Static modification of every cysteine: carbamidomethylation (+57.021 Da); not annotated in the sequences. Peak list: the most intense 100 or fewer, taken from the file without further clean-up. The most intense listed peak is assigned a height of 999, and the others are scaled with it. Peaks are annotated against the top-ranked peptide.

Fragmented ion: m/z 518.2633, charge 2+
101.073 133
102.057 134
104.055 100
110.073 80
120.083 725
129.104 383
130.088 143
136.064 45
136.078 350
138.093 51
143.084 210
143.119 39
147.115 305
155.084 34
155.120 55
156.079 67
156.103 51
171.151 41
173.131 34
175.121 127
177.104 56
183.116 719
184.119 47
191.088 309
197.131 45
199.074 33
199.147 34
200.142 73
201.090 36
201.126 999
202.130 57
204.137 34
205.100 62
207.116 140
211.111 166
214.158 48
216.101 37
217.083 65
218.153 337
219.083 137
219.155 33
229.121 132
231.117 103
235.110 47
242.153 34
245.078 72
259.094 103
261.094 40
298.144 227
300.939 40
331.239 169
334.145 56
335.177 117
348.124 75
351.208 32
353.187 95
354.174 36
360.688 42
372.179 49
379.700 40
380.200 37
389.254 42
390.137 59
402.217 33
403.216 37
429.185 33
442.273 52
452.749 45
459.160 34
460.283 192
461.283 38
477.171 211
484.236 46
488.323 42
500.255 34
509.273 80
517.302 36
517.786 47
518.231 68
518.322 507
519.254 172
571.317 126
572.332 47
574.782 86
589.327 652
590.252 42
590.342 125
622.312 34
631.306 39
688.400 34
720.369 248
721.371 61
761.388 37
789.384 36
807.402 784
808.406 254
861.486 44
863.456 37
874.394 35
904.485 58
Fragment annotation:
| m/z | ion |
|---|---|
| 147.115 | y1 +K |
| 218.153 | y2 +A |
| 331.239 | y3 +I |
| 460.283 | y4 +E |
| 589.327 | y5 +E |
| 720.369 | y6 +M |
| 360.688 | y6^2 |
| 807.402 | y7 +S |
| 229.121 | b2 +EV |
| 129.104 | y1-H2O |
| 130.088 | y1-NH3 |
| 200.142 | y2-H2O |
| 442.273 | y4-H2O |
| 571.317 | y5-H2O |
| 789.384 | y7-H2O |
| 211.111 | b2-H2O |
| 298.144 | b3-H2O |
| 429.185 | b4-H2O |
| 102.057 | a1 |
| 201.126 | a2 |
| 191.088 | int. SM-CO |
| 219.083 | int. SM |
| 259.094 | int. EE |
| 261.094 | int. ME |
| 348.124 | int. SME |
| 372.179 | int. EEI |
| 390.137 | int. MEE |
| 477.171 | int. SMEE |
| 104.055 | imm(M) |
| 202.130 | a2 13C |
| 219.155 | y2 13C |
| 461.283 | y4 13C |
| 721.371 | y6 13C |
| 808.406 | y7 13C |
Top candidate: EVSMEEIAK
Assignment confidence: 0.99
Modified residues: none | Monoisotopic mass: 1034.4954 Da | Error: +16.0 ppm | Share of listed intensity explained: 53% | Cleavages seen: 7 of 8 | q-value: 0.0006 | From protein: Collagenase-like protease (yrrO, A0A1D2LTC6) | Residues: 147-155 | Species: Brochothrix thermosphacta | Stretches of unproven order: E1-V2

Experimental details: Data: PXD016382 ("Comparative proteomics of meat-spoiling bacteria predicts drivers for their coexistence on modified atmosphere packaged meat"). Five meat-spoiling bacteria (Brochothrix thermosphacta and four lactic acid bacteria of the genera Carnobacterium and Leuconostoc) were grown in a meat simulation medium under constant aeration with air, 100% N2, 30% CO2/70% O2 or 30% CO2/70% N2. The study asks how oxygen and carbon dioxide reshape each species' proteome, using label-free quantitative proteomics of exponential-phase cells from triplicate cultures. Experimental condition: material: bacterial cells; medium: meat simulation medium; time: exponential growth phase. Digestion: trypsin. MS2 spectra: HCD, acquired on Q Exactive HF-X.